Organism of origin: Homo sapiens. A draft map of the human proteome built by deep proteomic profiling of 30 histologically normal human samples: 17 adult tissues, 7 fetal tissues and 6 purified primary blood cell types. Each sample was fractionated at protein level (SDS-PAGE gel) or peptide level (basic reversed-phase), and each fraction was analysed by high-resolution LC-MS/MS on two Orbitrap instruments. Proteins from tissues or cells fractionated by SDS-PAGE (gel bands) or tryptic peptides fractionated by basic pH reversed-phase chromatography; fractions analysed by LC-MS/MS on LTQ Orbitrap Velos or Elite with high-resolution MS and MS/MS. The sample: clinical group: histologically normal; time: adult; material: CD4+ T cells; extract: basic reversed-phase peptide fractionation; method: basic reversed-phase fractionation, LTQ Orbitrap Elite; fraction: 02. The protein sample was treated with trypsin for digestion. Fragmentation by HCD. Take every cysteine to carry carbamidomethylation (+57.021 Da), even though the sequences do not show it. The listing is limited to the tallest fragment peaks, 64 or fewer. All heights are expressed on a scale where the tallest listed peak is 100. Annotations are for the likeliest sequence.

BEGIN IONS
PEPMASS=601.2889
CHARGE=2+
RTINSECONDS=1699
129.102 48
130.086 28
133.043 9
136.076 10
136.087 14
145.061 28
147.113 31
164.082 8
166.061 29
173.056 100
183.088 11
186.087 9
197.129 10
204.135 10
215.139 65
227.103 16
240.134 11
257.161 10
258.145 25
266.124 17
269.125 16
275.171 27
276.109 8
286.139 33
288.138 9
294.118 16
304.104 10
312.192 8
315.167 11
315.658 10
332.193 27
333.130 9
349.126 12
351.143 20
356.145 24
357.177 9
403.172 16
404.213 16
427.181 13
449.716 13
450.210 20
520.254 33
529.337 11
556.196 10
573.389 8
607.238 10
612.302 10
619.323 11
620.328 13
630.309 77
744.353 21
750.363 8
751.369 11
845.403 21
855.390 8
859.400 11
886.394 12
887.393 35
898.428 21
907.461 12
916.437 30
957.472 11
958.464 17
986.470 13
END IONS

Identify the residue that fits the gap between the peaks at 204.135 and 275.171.
The spacing of 71.036 matches alanine (A), whose residue mass is 71.037.

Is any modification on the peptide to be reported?
Yep: carbamylation on the N-terminus.

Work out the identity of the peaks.
y1 (147.113); y2 (204.135); y3 (275.171); y4 (404.213); y6 (630.309); y6++ (315.658); y7 (744.353); y8 (845.403); y9 (916.437); b1 (173.056); b2 (286.139); b3 (357.177); y1-H2O (129.102); y1-NH3 (130.086); y3-H2O (257.161); y6-H2O (612.302); y9-H2O (898.428); y9-H2O++ (449.716); y9-NH3++ (450.210); a1 (145.061); a2 (258.145); internal-PE (227.103); internal-PEE (356.145); internal-PEEA (427.181)

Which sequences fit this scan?
(carb)-EIATNPEEAGK, probability 99%

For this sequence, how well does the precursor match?
Calc. m/z 601.2884, error +0.8 ppm.

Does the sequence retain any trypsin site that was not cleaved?
None were missed.

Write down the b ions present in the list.
b1, b2 and b3.

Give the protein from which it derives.
Rho GTPase-activating protein 25 (ARHGAP25, P42331), residues 99 to 109.